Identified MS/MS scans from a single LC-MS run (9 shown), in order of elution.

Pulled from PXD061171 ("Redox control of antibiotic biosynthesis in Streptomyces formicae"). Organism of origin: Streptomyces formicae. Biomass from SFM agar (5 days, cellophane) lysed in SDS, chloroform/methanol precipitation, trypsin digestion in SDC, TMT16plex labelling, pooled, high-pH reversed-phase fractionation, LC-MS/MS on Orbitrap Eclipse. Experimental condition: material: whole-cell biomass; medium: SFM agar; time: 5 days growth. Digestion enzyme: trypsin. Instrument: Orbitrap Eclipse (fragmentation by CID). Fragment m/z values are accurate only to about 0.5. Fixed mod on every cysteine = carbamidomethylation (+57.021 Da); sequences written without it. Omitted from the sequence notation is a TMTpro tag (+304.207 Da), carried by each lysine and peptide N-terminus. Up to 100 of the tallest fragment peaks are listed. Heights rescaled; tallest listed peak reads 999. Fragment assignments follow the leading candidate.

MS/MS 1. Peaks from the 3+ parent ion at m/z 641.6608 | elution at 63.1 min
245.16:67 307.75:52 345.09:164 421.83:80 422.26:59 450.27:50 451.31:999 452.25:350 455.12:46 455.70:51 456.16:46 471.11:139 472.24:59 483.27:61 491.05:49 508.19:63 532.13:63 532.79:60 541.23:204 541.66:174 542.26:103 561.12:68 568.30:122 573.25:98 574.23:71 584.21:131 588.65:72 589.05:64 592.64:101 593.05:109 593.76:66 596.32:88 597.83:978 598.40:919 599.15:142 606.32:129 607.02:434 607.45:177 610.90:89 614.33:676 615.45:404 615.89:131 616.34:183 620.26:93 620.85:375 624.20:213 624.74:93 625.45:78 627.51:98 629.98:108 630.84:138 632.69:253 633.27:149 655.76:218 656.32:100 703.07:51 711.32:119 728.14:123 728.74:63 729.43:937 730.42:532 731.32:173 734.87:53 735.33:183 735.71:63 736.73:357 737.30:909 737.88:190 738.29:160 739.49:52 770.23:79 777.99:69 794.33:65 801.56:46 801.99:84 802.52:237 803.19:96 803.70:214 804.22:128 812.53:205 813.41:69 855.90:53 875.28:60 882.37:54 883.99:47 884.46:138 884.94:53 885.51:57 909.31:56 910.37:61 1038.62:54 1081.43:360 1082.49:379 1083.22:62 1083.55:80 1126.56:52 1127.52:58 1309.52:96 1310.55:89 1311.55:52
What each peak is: 451.31 is y1 +K, 614.33 is y2 +Y, 307.75 is y2^2, 729.43 is y3 +D, 421.83 is y4^2 +I, 794.33 is b5, 909.31 is b6 +D, 1081.43 is b8 +GD, 541.23 is b8^2, 597.83 is b9^2 +I, 1309.52 is b10 +D, 655.76 is b10^2, 736.73 is b11^2 +Y, 596.32 is y2-18, 735.33 is y11-18^2, 620.26 is b3-18, 452.25 is y1 iso1, 730.42 is y3 iso1, 1310.55 is b10 iso1
Potential peptides:
  MSDVGDGDIDYK - 0.99
Precursor mass error: +0.9 ppm | Protein: Xylose isomerase-like TIM barrel domain-containing protein (KY5_6940, A0A291QK58) | Position in protein: 293-304 | Measured neutral mass: 1921.961 Da

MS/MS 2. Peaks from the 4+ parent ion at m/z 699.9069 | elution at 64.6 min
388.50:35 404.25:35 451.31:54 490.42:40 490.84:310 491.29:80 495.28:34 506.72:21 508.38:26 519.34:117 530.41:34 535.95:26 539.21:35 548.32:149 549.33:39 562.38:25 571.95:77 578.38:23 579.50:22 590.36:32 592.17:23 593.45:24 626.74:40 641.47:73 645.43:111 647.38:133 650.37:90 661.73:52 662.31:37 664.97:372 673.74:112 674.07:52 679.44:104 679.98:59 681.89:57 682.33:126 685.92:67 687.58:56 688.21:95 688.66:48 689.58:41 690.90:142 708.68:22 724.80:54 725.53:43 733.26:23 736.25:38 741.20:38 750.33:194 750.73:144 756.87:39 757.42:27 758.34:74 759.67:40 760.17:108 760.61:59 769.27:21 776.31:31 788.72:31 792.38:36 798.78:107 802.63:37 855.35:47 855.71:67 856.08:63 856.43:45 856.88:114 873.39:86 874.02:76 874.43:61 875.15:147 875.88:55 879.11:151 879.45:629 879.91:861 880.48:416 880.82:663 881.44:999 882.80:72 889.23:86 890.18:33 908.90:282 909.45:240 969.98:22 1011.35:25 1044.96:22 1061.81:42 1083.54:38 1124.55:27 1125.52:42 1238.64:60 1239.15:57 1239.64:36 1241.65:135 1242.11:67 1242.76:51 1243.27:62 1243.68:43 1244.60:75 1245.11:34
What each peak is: 451.31 is y1 +K, 548.32 is y2 +P, 490.84 is y3^2 +K, 645.43 is y9^3, 760.17 is y12^3 +AWS, 798.78 is y13^3 +D, 404.25 is b1 +V, 519.34 is b2 +D, 590.36 is b3 +A, 1083.54 is b7, 908.90 is b11^2, 750.73 is b12^3 +K, 562.38 is a3, 549.33 is y2 iso1
Potential peptides:
  VDAWSGYKGEDKPK - 0.99
Precursor mass error: +0.7 ppm | Protein: Dipeptide-binding ABC transporter, periplasmic substrate-binding component (KY5_5211, A0A291QEU3) | Position in protein: 230-243 | Measured neutral mass: 2795.598 Da

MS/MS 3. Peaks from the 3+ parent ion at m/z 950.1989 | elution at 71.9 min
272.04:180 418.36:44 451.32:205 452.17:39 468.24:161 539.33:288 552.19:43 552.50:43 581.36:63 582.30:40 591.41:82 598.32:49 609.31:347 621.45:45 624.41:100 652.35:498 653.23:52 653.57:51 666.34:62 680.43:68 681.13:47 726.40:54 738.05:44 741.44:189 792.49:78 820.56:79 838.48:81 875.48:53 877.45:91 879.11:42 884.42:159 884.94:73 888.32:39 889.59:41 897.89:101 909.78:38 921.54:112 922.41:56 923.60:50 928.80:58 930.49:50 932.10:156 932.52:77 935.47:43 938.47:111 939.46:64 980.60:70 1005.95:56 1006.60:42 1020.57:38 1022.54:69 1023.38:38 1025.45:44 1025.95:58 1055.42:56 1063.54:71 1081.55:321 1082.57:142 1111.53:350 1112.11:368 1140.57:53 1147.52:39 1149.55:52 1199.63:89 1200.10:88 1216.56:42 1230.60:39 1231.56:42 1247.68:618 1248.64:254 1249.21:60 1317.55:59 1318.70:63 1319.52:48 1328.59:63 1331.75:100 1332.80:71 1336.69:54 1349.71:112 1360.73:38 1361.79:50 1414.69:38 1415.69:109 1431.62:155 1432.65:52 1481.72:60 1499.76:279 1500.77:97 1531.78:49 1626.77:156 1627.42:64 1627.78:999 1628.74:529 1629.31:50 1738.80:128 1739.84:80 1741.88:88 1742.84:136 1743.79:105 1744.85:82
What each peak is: 451.32 is y1 +K, 609.31 is y3 +GT, 680.43 is y4 +A, 838.48 is y6 +GT, 1349.71 is y11, 884.42 is y15^2, 418.36 is b1 +I, 792.49 is b5, 980.60 is b7 +ST, 1081.55 is b8 +T, 1336.69 is b11 +PGT, 1499.76 is b12 +Y, 1199.63 is b22^2, 591.41 is y3-18, 921.54 is y7-18, 1331.75 is y11-18, 875.48 is y15-18^2, 1063.54 is b8-18, 1318.70 is b11-18, 1481.72 is b12-18, 741.44 is b12-18^2, 1111.53 is b20-18^2, 452.17 is y1 iso1, 922.41 is y7-18 iso1, 1082.57 is b8 iso1, 1319.52 is b11-18 iso1, 1332.80 is y11-18 iso1, 1500.77 is b12 iso1
Potential peptides:
  ITTTASTTPGTYPITVTGTAGTK - 0.99
Precursor mass error: +0.8 ppm | Protein: Bifunctional protein (KY5_1314c, A0A291Q3Z8) | Position in protein: 589-611 | Measured neutral mass: 2847.575 Da

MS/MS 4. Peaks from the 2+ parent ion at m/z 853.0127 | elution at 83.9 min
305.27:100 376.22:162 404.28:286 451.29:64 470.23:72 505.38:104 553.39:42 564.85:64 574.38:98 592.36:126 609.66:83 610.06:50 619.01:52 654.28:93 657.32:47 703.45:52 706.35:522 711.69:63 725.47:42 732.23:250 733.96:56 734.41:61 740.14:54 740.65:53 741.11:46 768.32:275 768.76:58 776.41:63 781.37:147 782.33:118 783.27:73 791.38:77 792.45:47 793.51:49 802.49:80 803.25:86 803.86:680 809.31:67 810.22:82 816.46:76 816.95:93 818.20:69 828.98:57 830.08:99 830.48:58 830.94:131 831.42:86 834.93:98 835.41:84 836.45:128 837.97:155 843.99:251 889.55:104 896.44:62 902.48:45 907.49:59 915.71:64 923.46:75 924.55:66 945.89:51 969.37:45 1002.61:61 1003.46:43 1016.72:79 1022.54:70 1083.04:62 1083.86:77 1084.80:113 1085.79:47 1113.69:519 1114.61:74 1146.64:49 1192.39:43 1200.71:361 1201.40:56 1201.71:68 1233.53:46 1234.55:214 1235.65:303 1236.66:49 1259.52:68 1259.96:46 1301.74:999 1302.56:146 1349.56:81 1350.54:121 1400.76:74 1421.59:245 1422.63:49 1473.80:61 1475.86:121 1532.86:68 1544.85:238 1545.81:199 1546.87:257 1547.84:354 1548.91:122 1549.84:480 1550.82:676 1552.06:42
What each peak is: 703.45 is y7, 816.46 is y8 +L, 1016.72 is y10 +SI, 1113.69 is y11 +P, 1200.71 is y12 +S, 1301.74 is y13 +T, 404.28 is b1 +V, 505.38 is b2 +T, 592.36 is b3 +S, 776.41 is b5 +PS, 889.55 is b6 +I, 1002.61 is b7 +L, 1146.64 is b9 +SG, 574.38 is b3-18, 376.22 is a1, 843.99 is parent-18^2, 1003.46 is b7 iso1, 1114.61 is y11 iso1, 1302.56 is y13 iso1
Potential peptides:
  VTSPSILSGIALSR - 0.99
Precursor mass error: +0.1 ppm | Protein: Cytoplasmic membrane protein FsxA (KY5_0614c, A0A291Q219) | Position in protein: 93-106 | Measured neutral mass: 1704.011 Da

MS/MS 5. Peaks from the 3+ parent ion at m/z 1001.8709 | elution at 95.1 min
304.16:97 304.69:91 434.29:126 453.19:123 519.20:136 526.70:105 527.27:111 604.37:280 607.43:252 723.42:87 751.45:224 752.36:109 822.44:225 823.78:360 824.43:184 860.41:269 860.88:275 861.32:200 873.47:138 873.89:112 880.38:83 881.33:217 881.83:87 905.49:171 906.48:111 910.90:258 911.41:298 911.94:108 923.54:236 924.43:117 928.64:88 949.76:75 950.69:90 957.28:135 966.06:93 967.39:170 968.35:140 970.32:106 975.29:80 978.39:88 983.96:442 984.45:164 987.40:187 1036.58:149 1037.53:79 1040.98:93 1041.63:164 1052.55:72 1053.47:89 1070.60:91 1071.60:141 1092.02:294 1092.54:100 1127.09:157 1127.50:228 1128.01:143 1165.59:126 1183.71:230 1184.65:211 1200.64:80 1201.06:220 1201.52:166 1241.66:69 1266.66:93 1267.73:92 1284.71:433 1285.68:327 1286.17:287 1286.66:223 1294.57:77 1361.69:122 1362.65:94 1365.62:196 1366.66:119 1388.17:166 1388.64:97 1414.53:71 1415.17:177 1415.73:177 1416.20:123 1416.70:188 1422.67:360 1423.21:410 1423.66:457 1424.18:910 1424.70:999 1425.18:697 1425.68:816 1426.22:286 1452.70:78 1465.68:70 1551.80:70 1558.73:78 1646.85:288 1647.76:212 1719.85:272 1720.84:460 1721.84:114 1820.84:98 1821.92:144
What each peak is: 607.43 is y2 +KR, 1036.58 is y6, 1165.59 is y7 +E, 1294.57 is y8 +E, 1365.62 is y9 +A, 1551.80 is y11 +SV, 1719.85 is y13 +PA, 860.41 is y13^2, 1820.84 is y14 +T, 967.39 is y15^2 +L, 1040.98 is y16^2 +F, 1127.09 is y18^2 +AT, 1200.64 is y19^2 +F, 1286.17 is y21^2 +GL, 434.29 is b1 +E, 604.37 is b3 +GL, 751.45 is b4 +F, 822.44 is b5 +A, 923.54 is b6 +T, 1070.60 is b7 +F, 1183.71 is b8 +L, 1284.71 is b9 +T, 1452.70 is b11 +PA, 984.45 is b16^2, 1415.73 is b21^2, 905.49 is b6-18, 1052.55 is b7-18, 1266.66 is b9-18, 723.42 is a4, 910.90 is y14^2 or b15-18^2, 752.36 is b4 iso1, 906.48 is b6-18 iso1, 924.43 is b6 iso1, 1037.53 is y6 iso1, 1184.65 is b8 iso1, 1267.73 is b9-18 iso1, 1366.66 is y9 iso1
Potential peptides:
  EGLFATFLTPASVAEEGQEDKR - 0.99
Precursor mass error: +2.1 ppm | Protein: Acyl-CoA dehydrogenase (KY5_7969, A0A291QN75) | Position in protein: 60-81 | Measured neutral mass: 3002.591 Da

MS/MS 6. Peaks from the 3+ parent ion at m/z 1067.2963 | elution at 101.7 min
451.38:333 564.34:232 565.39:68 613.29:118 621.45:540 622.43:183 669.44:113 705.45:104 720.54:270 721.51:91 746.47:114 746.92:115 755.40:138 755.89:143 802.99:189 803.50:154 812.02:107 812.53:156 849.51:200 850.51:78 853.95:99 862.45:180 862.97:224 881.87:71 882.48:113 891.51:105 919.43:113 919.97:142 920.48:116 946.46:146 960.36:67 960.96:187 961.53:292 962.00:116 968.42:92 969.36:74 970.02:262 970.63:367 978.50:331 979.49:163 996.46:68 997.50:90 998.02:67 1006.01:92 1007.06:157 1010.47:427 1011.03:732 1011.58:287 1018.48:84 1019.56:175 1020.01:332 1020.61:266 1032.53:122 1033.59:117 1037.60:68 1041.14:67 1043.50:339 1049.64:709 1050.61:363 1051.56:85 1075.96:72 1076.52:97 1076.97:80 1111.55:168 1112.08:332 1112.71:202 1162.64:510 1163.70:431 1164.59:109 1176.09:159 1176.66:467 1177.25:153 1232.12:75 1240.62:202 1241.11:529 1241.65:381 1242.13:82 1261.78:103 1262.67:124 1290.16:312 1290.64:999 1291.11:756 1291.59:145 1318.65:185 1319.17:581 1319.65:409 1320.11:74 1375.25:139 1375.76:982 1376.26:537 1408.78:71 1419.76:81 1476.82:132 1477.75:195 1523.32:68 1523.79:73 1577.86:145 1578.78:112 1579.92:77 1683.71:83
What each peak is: 451.38 is y1 +K, 564.34 is y2 +L, 621.45 is y3 +G, 720.54 is y4 +V, 849.51 is y5 +E, 978.50 is y6 +E, 1049.64 is y7 +A, 1162.64 is y8 +I, 1261.78 is y9 +V, 1419.76 is y11 +GT, 1476.82 is y12 +G, 1577.86 is y13 +T, 669.44 is b7^2, 1408.78 is b8 +A, 755.40 is b9^2 +T, 812.02 is b10^2 +L, 862.45 is b11^2 +T, 891.51 is b12^2 +G, 919.43 is b13^2 +G, 970.02 is b14^2 +T, 1020.01 is b15^2 +V, 1075.96 is b16^2 +I, 1112.08 is b17^2 +A, 1176.66 is b18^2 +E, 1241.11 is b19^2 +E, 1290.64 is b20^2 +V, 1319.17 is b21^2 +G, 1375.76 is b22^2 +L, 565.39 is y2 iso1, 622.43 is y3 iso1, 721.51 is y4 iso1, 850.51 is y5 iso1, 979.49 is y6 iso1, 1050.61 is y7 iso1, 1163.70 is y8 iso1, 1578.78 is y13 iso1
Potential peptides:
  KAMLGDIATLTGGTVIAEEVGLK - 0.99
Precursor mass error: -1.5 ppm | Protein: Chaperonin GroEL (groEL, A0A291QDT9) | Position in protein: 286-308 | Measured neutral mass: 3198.867 Da

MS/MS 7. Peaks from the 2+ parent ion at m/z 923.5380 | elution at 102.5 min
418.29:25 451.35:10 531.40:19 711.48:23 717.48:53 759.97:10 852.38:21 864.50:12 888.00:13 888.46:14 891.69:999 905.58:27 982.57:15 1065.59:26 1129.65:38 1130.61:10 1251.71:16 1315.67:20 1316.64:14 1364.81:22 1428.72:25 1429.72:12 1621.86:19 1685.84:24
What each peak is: 982.57 is y8, 1129.65 is y9 +M(+15.99), 1315.67 is y11 +AD, 1428.72 is y12 +I, 418.29 is b1 +L, 531.40 is b2 +I, 717.48 is b4 +AD, 864.50 is b5 +M(+15.99), 1130.61 is y9 iso1
Potential peptides:
  LIADM(+15.99)PILELIER - 0.90
Precursor mass error: +0.5 ppm | Protein: Putative ABC transporter ATP-binding protein (KY5_0647, A0A291Q2E5) | Position in protein: 205-217 | Measured neutral mass: 1845.061 Da

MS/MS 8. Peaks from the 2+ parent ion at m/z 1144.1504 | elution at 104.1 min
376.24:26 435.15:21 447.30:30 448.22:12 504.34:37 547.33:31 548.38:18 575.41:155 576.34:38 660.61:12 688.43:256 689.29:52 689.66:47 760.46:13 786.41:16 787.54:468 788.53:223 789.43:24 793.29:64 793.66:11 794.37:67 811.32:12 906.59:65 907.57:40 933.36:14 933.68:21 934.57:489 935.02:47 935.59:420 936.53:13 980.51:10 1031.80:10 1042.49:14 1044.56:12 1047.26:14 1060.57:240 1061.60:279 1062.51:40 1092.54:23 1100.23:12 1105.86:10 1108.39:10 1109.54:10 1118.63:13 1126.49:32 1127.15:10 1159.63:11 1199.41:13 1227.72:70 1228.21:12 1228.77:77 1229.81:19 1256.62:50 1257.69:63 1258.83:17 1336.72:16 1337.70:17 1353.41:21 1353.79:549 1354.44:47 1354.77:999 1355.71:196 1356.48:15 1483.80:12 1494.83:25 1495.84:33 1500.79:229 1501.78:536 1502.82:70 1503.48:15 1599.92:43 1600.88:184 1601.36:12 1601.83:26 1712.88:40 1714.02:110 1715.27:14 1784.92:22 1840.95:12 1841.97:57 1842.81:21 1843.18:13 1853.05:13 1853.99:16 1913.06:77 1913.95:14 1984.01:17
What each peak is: 435.15 is y3 +PYR, 793.29 is y6 +PFN, 1060.57 is y9 +PGL, 1256.62 is y11 +PV, 1353.79 is y12 +P, 1500.79 is y13 +F, 1599.92 is y14 +V, 1712.88 is y15 +L, 376.24 is b1 +A, 447.30 is b2 +A, 504.34 is b3 +G, 575.41 is b4 +A, 688.43 is b5 +L, 787.54 is b6 +V, 934.57 is b7 +F, 1227.72 is b10 +PPV, 1494.83 is b13 +PGL, 1853.05 is b16 +PFN, 547.33 is a4, 448.22 is b2 iso1, 576.34 is b4 iso1, 689.29 is b5 iso1, 788.53 is b6 iso1, 1853.99 is b16 iso1
Potential peptides:
  AAGALVFPPVPGLPFNPYR - 0.99
Precursor mass error: +0.6 ppm | Protein: Rossmann fold nucleotide-binding protein (KY5_5805c, A0A291QHA3) | Position in protein: 77-95 | Measured neutral mass: 2286.286 Da

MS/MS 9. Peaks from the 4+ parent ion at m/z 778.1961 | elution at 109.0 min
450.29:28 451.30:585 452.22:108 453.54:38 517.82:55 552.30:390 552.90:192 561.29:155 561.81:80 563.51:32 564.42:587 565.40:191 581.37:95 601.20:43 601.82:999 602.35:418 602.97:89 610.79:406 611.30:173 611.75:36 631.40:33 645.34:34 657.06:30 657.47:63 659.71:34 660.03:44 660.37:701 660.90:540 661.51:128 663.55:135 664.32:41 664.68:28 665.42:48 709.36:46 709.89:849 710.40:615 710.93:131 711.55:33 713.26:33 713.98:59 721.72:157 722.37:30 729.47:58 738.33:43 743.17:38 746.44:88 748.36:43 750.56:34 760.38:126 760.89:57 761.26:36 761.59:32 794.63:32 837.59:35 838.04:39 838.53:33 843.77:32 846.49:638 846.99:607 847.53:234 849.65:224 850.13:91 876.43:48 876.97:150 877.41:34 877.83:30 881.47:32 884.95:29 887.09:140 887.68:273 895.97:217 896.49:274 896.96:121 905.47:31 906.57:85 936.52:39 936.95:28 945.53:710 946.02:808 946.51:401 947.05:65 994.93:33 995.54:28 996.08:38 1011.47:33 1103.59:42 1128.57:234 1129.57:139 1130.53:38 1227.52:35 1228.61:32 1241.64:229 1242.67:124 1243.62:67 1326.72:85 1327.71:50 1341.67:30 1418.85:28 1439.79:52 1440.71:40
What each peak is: 451.30 is y1 +K, 564.42 is y2 +L, 663.55 is y3 +V, 794.63 is y4 +M, 881.47 is y5 +S, 846.49 is y13^2, 896.49 is y14^2 +V, 946.02 is y15^2 +V, 746.44 is b4, 906.57 is b5 +C, 561.29 is b7^2 +QS, 1418.85 is b10 +VVV, 887.09 is y14-18^2, 729.47 is b4-17, 1103.59 is b7-18, 452.22 is y1 iso1, 565.40 is y2 iso1
Potential peptides:
  ITNLCQSVVVPVPVFGDVSMVLK - 0.99
Precursor mass error: -0.8 ppm | Protein: Cholesterol esterase (KY5_5546, A0A291QGF0) | Position in protein: 86-108 | Measured neutral mass: 3108.755 Da